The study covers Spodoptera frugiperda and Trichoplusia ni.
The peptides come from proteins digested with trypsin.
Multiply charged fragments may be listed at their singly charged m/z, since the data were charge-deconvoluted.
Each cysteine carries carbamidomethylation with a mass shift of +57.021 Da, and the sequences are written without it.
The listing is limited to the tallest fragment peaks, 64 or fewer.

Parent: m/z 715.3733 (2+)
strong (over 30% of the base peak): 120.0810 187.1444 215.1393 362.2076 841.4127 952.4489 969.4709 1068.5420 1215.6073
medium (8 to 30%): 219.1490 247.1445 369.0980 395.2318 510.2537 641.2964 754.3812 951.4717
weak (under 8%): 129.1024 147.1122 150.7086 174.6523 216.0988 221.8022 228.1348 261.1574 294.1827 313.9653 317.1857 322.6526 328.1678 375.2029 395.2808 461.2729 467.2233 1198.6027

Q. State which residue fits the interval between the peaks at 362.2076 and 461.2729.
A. A difference of 99.0653 is observed; it matches valine (V), residue mass 99.0684.

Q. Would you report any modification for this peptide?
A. No modification to report.

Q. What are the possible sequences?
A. TLFVQSIMDTFK
Assignment confidence: 99%
Alternatives: n/a

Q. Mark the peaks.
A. 147.1122: y1+, 294.1827: y2+, 395.2318: y3+, 510.2537: y4+, 641.2964: y5+, 754.3812: y6+, 841.4127: y7+, 969.4709: y8+, 1068.5420: y9+, 1215.6073: y10+, 215.1393: b2+, 362.2076: b3+, 461.2729: b4+, 129.1024: y1-H2O+, 952.4489: y8-NH3+, 187.1444: a2+, 216.0988: int(QS), 219.1490: int(FV-CO), 228.1348: int(VQ), 247.1445: int(FV), 261.1574: int(LF), 375.2029: int(FVQ), 120.0810: F immonium

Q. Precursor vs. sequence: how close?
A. Calculated m/z 715.3734 implies an error of -0.2 ppm.

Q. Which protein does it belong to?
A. FAST kinase domain-containing protein 4 (LOC113493386, A0A7E5VFX6, Trichoplusia ni), residues 425 to 436.